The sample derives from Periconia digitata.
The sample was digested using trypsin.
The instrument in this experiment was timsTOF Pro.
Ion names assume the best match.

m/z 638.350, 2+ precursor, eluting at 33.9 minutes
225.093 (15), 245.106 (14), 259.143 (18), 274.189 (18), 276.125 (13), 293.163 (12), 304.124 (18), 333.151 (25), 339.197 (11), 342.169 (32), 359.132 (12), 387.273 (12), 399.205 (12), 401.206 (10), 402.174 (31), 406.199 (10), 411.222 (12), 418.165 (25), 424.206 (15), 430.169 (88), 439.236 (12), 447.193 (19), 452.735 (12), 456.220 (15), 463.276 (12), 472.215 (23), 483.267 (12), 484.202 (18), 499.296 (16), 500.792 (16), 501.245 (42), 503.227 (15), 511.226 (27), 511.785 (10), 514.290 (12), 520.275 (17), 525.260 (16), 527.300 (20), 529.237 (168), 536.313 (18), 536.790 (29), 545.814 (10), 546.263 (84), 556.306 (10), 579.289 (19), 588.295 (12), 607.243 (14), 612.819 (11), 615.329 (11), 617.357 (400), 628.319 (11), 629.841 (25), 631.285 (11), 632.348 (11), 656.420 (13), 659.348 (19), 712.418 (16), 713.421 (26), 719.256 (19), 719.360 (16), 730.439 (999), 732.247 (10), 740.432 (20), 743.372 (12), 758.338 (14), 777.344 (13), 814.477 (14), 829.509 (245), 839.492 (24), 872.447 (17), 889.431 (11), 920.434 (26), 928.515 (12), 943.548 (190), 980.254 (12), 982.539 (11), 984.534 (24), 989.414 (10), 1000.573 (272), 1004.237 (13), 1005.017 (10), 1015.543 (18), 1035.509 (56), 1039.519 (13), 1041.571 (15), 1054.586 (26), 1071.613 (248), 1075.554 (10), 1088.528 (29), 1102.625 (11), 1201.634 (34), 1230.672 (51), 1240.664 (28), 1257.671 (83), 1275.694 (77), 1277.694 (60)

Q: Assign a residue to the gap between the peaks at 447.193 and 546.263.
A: Spacing 99.070 -> valine (V), residue mass 99.068.

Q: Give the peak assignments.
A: y2 at 274.189, b4 at 333.151, y3 at 387.273, b5-NH3 at 430.169, b5 at 447.193, y8-H2O++ at 463.276, y4-NH3 at 499.296, y9++ at 500.792, y10-H2O++ at 527.300, b6-NH3 at 529.237, y10++ at 536.313, b6 at 546.263, y5 at 617.357, precursor-NH3++ at 629.841, b7 at 659.348, y6-H2O at 712.418, y6-NH3 at 713.421, y6 at 730.439, b8-NH3 at 743.372, y7 at 829.509, b9 at 889.431, y8 at 943.548, y9 at 1000.573, y10-NH3 at 1054.586, y10 at 1071.613, y11-NH3 at 1201.634, precursor at 1275.694

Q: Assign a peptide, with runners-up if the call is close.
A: GFAGNVITEIVR 0.99

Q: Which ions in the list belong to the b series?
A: b4, b5, b6, b7 and b9.

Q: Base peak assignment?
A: The peak at m/z 730.439 is assigned to y6, which represents the last 6 residues (ITEIVR), charge 1+.

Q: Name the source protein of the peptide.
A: Importin N-terminal domain-containing protein (PDIGIT_LOCUS9445, A0A9W4XLG8), residues 116 to 127.